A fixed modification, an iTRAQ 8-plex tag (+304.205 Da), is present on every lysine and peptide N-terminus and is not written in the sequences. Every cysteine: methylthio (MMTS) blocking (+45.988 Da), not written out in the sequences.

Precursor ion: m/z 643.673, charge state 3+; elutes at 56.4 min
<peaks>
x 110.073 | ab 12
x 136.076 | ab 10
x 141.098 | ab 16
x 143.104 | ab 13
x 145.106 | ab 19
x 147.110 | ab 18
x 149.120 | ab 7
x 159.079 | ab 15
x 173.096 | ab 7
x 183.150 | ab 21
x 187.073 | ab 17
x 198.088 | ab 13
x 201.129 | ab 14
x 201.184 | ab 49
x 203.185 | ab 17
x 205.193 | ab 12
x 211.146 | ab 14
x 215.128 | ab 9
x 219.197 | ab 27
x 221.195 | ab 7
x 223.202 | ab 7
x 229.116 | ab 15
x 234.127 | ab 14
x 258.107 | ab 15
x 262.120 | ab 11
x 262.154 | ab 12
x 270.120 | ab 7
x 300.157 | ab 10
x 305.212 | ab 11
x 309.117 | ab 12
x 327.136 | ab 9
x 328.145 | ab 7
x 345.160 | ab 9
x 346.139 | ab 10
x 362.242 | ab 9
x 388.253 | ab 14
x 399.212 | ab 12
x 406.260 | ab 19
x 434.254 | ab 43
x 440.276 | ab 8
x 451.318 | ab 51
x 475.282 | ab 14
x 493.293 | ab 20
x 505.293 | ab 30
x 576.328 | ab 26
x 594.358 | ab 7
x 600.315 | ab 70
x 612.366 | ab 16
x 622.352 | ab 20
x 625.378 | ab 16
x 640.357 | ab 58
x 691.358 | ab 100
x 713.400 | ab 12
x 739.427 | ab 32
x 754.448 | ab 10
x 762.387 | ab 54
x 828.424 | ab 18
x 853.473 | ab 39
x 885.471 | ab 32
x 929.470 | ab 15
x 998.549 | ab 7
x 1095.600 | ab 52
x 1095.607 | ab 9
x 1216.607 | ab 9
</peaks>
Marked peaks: {"y(1) +K": 451.318, "y(2) +C": 600.315, "y(3) +I": 713.400, "y(4) +D": 828.424, "y(5) +T": 929.470, "y(10)++": 762.387, "b(1) +T": 406.260, "b(2) +S": 493.293, "b(3) +F": 640.357, "b(4) +V": 739.427, "b(5) +N": 853.473, "b(8) +FTD": 1216.607, "b(2)-H2O": 475.282, "b(3)-H2O": 622.352, "a(3)": 612.366, "cleaved tag": 305.212}
Rank 1: TSFVNFTDICK [very strong]
Formula: C72[13C]14H137N19[15N]2O24S2
Theoretical neutral mass: 1927.9997 Da
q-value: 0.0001
From protein: Eukaryotic translation initiation factor 2 subunit 2 (EIF2S2, P20042)
Protein positions: 217-227
Species: Homo sapiens
Order not fixed by the main ion series: none

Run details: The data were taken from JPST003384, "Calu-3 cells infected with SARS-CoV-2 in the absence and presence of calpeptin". The sample was prepared from Homo sapiens. The study examines how the proteome of the human lung adenocarcinoma cell line Calu-3 changes on SARS-CoV-2 infection. Infection was done with and without calpeptin, a cysteine protease inhibitor that acts on the viral protease Mpro and on host cathepsin L and calpain. Each sample was fractionated, apparently by cation exchange, and the fractions were analysed by LC-MS/MS. Proteolysis: trypsin. Mass spectrometer: TripleTOF 5600.